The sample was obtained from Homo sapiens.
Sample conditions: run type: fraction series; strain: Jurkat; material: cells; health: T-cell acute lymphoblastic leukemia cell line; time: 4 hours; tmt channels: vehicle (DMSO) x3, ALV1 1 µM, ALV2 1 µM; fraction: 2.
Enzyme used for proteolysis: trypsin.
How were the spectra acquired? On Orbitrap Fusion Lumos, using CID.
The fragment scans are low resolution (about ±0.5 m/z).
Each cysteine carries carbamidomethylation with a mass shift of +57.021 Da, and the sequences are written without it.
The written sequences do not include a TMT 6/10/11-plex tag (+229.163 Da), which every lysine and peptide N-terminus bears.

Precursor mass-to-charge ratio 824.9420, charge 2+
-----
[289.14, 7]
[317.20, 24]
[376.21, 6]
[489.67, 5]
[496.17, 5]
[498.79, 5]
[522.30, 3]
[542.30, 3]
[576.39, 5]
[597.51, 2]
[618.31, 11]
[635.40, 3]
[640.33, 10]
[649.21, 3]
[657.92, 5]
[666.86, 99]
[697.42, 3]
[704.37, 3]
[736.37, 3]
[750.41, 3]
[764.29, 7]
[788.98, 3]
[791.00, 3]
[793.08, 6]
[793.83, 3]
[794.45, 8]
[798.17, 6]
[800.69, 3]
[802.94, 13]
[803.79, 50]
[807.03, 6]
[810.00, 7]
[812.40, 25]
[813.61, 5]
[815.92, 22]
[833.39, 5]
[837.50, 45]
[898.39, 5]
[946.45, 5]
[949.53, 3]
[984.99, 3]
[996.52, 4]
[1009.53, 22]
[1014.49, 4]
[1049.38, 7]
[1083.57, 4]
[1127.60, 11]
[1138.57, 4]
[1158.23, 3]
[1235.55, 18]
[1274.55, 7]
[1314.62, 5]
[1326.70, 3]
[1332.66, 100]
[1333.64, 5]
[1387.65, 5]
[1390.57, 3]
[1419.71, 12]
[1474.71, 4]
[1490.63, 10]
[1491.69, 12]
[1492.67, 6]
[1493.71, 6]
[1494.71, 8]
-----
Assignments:
- y4, 522.30
- y5, 635.40
- y6, 736.37
- y7, 837.50
- y9, 1009.53
- y10, 1138.57
- y11, 1235.55
- y12, 1332.66
- y12²⁺, 666.86
- b1, 317.20
- b4, 640.33
- b5, 697.42
- b6, 812.40
- b8, 1014.49
- b9, 1127.60
- b10, 1274.55
- b11, 1387.65
- b12, 1474.71
- y12-H2O, 1314.62
- b6-H2O, 794.45
- b8-H2O, 996.52
- a1, 289.14
- y5-NH3 or y11²⁺, 618.31
- precursor-H2O²⁺, 815.92
- y12 13C, 1333.64
First choice: SPPEGDTTLFLSR (0.99)
Mods: only the fixed ones
Calculated mass: 1647.8671 Da
Mass error: +1.4 ppm
Explained intensity: 64%
Bonds covered: 12 of 12
Organism: Homo sapiens
Residues whose order the peaks leave open: none